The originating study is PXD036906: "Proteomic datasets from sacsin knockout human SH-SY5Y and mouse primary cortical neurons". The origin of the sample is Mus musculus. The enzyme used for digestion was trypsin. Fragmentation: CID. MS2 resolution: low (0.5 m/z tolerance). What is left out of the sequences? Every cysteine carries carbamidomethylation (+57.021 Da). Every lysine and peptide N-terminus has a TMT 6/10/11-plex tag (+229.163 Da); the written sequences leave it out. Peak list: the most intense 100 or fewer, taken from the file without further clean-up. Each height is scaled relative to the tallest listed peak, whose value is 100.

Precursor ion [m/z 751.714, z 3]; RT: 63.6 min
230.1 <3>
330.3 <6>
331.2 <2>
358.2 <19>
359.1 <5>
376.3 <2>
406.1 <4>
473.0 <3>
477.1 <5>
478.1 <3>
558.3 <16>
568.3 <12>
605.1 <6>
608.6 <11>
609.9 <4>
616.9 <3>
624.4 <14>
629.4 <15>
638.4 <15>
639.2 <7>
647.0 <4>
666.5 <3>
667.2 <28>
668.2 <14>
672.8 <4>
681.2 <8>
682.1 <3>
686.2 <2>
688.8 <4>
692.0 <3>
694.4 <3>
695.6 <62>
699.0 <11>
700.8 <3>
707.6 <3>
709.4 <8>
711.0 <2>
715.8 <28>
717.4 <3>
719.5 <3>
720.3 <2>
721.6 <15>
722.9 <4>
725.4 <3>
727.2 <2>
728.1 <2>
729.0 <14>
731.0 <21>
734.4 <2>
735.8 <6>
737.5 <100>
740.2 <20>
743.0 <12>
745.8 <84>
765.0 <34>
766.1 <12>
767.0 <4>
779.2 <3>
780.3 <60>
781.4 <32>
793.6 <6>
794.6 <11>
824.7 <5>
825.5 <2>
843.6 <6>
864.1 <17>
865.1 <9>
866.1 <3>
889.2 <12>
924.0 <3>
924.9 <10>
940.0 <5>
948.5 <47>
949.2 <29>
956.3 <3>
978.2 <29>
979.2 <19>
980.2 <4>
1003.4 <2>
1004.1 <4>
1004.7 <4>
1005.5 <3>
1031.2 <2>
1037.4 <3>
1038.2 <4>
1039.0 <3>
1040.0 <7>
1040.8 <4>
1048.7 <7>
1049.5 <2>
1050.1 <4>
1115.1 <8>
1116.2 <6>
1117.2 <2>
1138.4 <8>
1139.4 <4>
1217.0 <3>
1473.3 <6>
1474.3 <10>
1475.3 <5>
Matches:
1. QPLVLPCTHNVCQACAR	near certain, 99%
Formula: C91[13C]4H158N29[15N]O27S3
Bond coverage: 14 of 16
Protein: Tripartite motif-containing protein 46 (Trim46, Q7TNM2)
Protein positions: 42-58
Protein's organism: Mus musculus
Residues whose order the peaks leave open: P2-L3, C15-A16
Ions assigned: 358.2 is b1, 359.1 is b1 isotope, 477.1 is y4, 558.3 is y9++, 568.3 is b3, 605.1 is y5, 608.6 is y10++, 629.4 is b9-H2O++, 638.4 is b9++, 667.2 is b4, 668.2 is b4 isotope, 688.8 is y11++, 695.6 is b10++, 737.5 is y12++, 745.8 is precursor-H2O+++, 765.0 is y6, 766.1 is y6 isotope, 780.3 is b5, 781.4 is b5 isotope, 793.6 is y13++, 824.7 is b12++, 864.1 is y7, 865.1 is y7 isotope, 889.2 is b13++, 924.9 is b14++, 948.5 is y16++, 978.2 is y8, 979.2 is y8 isotope, 1037.4 is b7, 1040.0 is b16++, 1138.4 is b8, 1139.4 is b8 isotope, 1473.3 is y12